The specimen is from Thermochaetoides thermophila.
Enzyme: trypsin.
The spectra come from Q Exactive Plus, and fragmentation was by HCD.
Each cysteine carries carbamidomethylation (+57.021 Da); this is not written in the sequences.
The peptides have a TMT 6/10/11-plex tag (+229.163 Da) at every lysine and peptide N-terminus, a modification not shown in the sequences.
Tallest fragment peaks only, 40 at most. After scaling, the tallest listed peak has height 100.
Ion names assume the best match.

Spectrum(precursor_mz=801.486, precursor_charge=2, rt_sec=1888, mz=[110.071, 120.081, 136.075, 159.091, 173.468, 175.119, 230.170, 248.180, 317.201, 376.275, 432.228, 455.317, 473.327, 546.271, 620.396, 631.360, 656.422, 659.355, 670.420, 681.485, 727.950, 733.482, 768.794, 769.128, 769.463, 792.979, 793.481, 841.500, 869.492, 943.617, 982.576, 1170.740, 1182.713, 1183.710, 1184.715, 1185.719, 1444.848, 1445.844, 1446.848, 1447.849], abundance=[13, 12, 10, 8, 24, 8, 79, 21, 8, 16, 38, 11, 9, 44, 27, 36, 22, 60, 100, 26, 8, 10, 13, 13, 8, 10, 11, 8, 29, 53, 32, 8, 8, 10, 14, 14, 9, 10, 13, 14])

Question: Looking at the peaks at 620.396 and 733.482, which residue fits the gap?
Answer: The residue mass of leucine or isoleucine (L/I) is 113.084, which matches the gap of 113.086.

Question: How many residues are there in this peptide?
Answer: 10 residues.

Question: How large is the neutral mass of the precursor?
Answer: 1600.957 Da, calculated as (m/z − 1.00728) × 2.

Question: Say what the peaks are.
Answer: y3 (620.40); y4 (733.48); y6 (943.62); y8 (1170.74); b1 (317.20); b2 (432.23); b3 (546.27); b4 (659.36); b6 (869.49); b7 (982.58); b8(2+) (670.42); a4 (631.36); a6 (841.50); p-NH3(2+) (792.98); int. KP (455.32); int. PLIK (681.49); imm(F) (120.08); cleaved tag (230.17); p-NH3(2+) M+1 (793.48)

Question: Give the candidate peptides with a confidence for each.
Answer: SDNLPLIKPF
ID confidence: high

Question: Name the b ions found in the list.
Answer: b1, b2, b3, b4, b6, b7 and b8.

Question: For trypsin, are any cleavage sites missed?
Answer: None were missed.

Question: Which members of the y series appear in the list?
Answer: y3, y4, y6 and y8.